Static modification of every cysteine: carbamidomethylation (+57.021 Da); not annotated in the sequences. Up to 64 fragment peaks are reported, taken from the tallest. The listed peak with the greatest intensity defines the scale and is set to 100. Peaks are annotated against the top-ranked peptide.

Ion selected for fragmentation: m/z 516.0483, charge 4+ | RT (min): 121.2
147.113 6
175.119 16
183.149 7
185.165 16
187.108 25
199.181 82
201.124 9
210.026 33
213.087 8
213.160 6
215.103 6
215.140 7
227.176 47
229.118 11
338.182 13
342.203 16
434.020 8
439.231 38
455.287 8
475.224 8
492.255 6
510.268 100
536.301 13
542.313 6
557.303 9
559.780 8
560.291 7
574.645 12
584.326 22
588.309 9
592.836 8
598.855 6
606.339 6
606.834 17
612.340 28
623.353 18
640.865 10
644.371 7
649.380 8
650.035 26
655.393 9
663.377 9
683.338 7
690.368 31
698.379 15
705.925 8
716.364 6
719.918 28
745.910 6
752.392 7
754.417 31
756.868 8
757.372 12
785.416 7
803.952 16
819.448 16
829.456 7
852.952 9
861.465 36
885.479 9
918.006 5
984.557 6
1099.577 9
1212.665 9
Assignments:
m/z 175.119: y1
m/z 187.108: internal-DV-CO
m/z 199.181: a2
m/z 201.124: internal-LD-CO
m/z 215.103: internal-DV
m/z 227.176: b2
m/z 229.118: internal-LD
m/z 338.182: y2
m/z 342.203: internal-LLD
m/z 439.231: y3
m/z 455.287: b4
m/z 492.255: y4-H2O
m/z 510.268: y4
m/z 536.301: y13^3
m/z 574.645: y14^3
m/z 612.340: y15^3
m/z 623.353: y5
m/z 650.035: y16^3
m/z 655.393: b11^2
m/z 690.368: y11^2
m/z 719.918: b12^2
m/z 745.910: y12-NH3^2
m/z 752.392: y6
m/z 754.417: y12^2
m/z 803.952: y13^2
m/z 852.952: y14-NH3^2
m/z 861.465: y14^2
m/z 918.006: y15^2
Call: ILLDVKTRLEQEIATYR (prob. 99%)
PTMs: none; Cleavages seen: 12 of 16; Precursor neutral mass: 2060.164 Da

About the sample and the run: Sample from Homo sapiens. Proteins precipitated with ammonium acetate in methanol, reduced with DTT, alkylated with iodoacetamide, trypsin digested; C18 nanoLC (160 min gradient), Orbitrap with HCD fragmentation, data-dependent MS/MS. Experimental condition: material: reconstructed human epidermis. Proteolytic enzyme: trypsin. These spectra were measured on Q Exactive HF.